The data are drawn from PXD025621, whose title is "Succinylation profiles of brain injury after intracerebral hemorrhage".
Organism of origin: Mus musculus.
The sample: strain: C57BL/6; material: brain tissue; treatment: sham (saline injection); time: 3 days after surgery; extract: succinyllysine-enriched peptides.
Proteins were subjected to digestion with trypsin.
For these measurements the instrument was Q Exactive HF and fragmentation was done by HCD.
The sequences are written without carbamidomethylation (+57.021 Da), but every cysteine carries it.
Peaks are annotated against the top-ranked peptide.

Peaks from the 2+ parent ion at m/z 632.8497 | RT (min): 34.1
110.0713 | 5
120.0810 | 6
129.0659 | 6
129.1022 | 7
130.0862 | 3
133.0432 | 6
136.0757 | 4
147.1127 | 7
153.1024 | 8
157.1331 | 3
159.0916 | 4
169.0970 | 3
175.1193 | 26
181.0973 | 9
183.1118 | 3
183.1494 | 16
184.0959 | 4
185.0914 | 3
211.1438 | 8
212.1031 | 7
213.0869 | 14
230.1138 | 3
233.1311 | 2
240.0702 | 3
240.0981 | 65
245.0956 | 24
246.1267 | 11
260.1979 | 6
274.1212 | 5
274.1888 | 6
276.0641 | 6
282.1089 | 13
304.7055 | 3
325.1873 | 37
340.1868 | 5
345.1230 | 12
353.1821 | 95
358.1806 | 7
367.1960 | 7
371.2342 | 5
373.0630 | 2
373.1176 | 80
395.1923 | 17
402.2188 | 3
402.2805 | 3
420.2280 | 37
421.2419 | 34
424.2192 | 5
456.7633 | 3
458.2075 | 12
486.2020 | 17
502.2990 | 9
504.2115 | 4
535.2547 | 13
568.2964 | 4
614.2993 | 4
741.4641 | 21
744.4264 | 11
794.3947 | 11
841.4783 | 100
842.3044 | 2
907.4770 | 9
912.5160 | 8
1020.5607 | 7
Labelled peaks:
| m/z | ion |
|---|---|
| 841.4783 | y6 |
| 353.1821 | b3 |
| 240.0981 | b2 |
| 325.1873 | a3 |
| 421.2419 | y6++ |
| 175.1193 | y1 |
| 183.1494 | internal PL-CO |
| 744.4264 | y5 |
| 502.2990 | y3 |
| 912.5160 | y7 |
| 211.1438 | internal PL |
| 212.1031 | a2 |
| 274.1888 | y2 |
| 424.2192 | b4 |
| 340.1868 | internal PLE |
| 568.2964 | internal PLEK(succ) |
| 169.0970 | internal AP |
| 456.7633 | y7++ |
Putative peptide: (pyro)-QQLAPLEK(succ)VR (firm, 99%)
Modifications: cyclisation to pyroglutamate on the N-terminus and succinylation on K8 | Molecular formula: C56H93N15O18 | Monoisotopic mass: 1263.6823 Da | Error: +2.0 ppm | Bonds covered: 7 of 9 | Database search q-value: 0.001 | From protein: Calcium uniporter protein, mitochondrial (Mcu, Q3UMR5) | Location: 211-220 | Taxon: Mus musculus | Precursor neutral mass: 1263.685 Da
Probable co-eluting peptide: PM(ox)ILGYWNVR (2+), giving b2 245.0956, b3 358.1806, y6 794.3947, y7 907.4770, y8 1020.5607